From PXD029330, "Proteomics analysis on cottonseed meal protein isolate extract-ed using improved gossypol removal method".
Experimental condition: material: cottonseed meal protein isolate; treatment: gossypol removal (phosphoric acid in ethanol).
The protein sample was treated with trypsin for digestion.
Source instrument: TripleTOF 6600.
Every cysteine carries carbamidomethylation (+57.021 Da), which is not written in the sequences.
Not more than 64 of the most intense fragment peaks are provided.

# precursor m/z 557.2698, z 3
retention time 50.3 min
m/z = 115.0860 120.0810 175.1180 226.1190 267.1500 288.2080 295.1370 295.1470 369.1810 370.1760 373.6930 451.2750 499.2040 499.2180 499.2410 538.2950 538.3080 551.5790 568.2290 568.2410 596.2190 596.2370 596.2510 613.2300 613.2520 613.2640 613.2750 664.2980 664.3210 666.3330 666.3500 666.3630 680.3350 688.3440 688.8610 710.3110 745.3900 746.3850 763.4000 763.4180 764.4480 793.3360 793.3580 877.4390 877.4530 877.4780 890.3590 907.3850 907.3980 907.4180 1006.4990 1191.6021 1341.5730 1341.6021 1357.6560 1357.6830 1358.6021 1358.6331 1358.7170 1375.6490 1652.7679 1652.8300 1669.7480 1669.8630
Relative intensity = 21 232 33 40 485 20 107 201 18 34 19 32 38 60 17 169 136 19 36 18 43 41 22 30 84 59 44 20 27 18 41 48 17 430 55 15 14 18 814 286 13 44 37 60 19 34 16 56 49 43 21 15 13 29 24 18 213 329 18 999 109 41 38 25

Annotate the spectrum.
{"y1": 175.1180, "y2": 288.2080, "y3": 451.2750, "y4": 538.2950, "y5": 666.3630, "y6": 763.4180, "y7": 877.4530, "y8": 1006.4990, "y10": 1191.6021, "y12": 1375.6490, "y12++": 688.3440, "b2": 295.1470, "b6": 664.2980, "b7": 793.3580, "b8": 907.3980, "y6-H2O": 745.3900, "y6-NH3": 746.3850, "y6-NH3++": 373.6930, "y12-H2O": 1357.6560, "y12-NH3": 1358.6331, "b8-NH3": 890.3590, "a2": 267.1500, "internal PQ": 226.1190, "internal PSGQ": 370.1760, "internal PSGQE": 499.2180, "internal PSGQEN": 613.2640, "immonium F": 120.0810}

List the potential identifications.
FFPSGQENPQSYLR
Conf.: near certain, 99%

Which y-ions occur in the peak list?
y1, y2, y3, y4, y5, y6, y7, y8, y10 and y12.